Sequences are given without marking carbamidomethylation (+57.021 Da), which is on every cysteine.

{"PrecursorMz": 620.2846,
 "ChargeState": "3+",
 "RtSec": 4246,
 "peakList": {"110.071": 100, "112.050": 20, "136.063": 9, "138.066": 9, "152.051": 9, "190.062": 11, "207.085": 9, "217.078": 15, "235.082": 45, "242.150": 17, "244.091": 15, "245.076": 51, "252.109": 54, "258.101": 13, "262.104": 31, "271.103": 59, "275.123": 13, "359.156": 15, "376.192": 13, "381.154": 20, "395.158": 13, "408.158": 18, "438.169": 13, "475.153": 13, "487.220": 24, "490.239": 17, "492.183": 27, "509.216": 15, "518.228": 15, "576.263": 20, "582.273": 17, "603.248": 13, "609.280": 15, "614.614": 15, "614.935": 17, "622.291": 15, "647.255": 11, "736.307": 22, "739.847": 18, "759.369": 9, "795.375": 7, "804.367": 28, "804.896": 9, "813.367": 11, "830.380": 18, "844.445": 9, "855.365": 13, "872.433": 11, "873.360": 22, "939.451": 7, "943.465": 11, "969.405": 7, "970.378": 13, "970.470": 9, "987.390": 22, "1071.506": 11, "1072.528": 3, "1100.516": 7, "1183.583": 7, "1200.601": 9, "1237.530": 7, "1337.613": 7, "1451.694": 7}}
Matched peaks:
110.071 immonium H
235.082 b(2)-NH3
242.150 internal-GAL
252.109 b(2)
271.103 y(2)
275.123 internal-HH
381.154 b(3)
408.158 y(3)
438.169 b(4)
492.183 b(5)-NH3
509.216 b(5)
614.614 parent-NH3+++
622.291 b(6)
647.255 y(5)-H2O
736.307 y(6)
739.847 y(13)++
795.375 y(14)-H2O++
804.367 y(14)++
844.445 a(8)
855.365 y(7)-H2O
872.433 b(8)
873.360 y(7)
969.405 y(8)-H2O
970.378 y(8)-NH3
987.390 y(8)
1237.530 y(10)
1451.694 b(13)
Candidate: NHEGALHLNHAEQHHD
ID confidence: 99%
Mods: none
Elemental formula: C77H111N29O26
Calculated monoisotopic mass: 1857.8255 Da
Error: +3.5 ppm
Explained intensity: 55%
Bonds covered: 10 of 15
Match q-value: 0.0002
Order taken from the database: N1-H2, H7-L8, A11-Q13, H15-D16

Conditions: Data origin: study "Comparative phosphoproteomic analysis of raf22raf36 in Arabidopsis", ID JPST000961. The sample was sourced from Arabidopsis thaliana. Digest: trypsin. Instrument for these spectra: TripleTOF 5600.